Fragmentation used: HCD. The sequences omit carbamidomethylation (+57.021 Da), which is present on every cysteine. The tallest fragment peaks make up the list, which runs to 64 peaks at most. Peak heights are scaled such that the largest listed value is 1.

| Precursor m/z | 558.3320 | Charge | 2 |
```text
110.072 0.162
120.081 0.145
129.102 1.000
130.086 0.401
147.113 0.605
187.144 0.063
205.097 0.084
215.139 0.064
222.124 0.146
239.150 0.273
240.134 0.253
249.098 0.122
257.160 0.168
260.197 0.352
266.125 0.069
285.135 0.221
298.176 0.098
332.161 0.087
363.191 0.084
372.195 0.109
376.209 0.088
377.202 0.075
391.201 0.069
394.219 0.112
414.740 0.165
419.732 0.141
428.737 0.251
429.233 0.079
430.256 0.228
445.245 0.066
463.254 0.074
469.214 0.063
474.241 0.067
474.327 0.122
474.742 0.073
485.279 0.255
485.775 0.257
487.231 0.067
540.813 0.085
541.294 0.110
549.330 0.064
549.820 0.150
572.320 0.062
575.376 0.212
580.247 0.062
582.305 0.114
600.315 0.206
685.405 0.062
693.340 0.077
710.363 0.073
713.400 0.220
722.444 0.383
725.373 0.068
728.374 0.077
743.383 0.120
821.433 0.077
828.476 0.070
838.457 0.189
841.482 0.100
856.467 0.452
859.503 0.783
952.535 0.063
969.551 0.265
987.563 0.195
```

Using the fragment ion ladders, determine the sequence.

The precursor is at m/z 558.3320, its charge is 2+, and its neutral mass is 1114.649 Da.

y-ion series, C-terminus onward, starting at 19.018 (water plus a proton):
y1 147.113: +128.095 = K
y2 260.197: +113.084 = L/I
y4 474.327: +214.130 = perhaps L/I + T (order unknown)
y5 575.376: +101.049 = T
y6 722.444: +147.068 = F
y7 859.503: +137.059 = H
y8 987.563: +128.060 = Q
Going from the last y ion to the whole peptide (MH+): 128.09 = K

Stepping through the b ions from the N-terminus, beginning from a proton (1.007):
b2 257.160: +256.153 = perhaps K + Q (order unknown)
b3 394.219: +137.059 = H
b? 743.383: +349.164 = a gap, not read here
b? 856.467: +113.084 = L/I
b? 969.551: +113.084 = L/I
From the final b ion to the whole peptide (MH+ minus water): 128.10 = K

Between the cleavages of b 743.383 and y 474.327, by the precursor mass: 101.05 = T

Peptide match KQHFTTLIK; calc. mass 1114.650 Da. The masses do not tell L from I, so that choice is not read from the ladders.

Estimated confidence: firm, 99%
Annotation: y1-H2O (129.102), y7 (859.503), y1 (147.113), b7 (856.467), y1-NH3 (130.086), y6 (722.444), y2 (260.197), b2-H2O (239.150), b8 (969.551), y8-NH3^2 (485.775), b8^2 (485.279), b2-NH3 (240.134), b7^2 (428.737), y7^2 (430.256), internal-HF (285.135), y5 (575.376), y8 (987.563), b7-H2O (838.457), b2 (257.160), immonium H (110.072), parent-NH3^2 (549.820), immonium F (120.081), b7-H2O^2 (419.732), y4 (474.327), b6 (743.383), b3 (394.219), b6^2 (372.195), b3-H2O (376.209), b6-H2O^2 (363.191), internal-FTTL (463.254), a7 (828.476), internal-QH (266.125), b6-H2O (725.373), internal-HFTT (487.231), parent-H2O^2 (549.330), internal-TL (215.139), internal-TL-CO (187.144)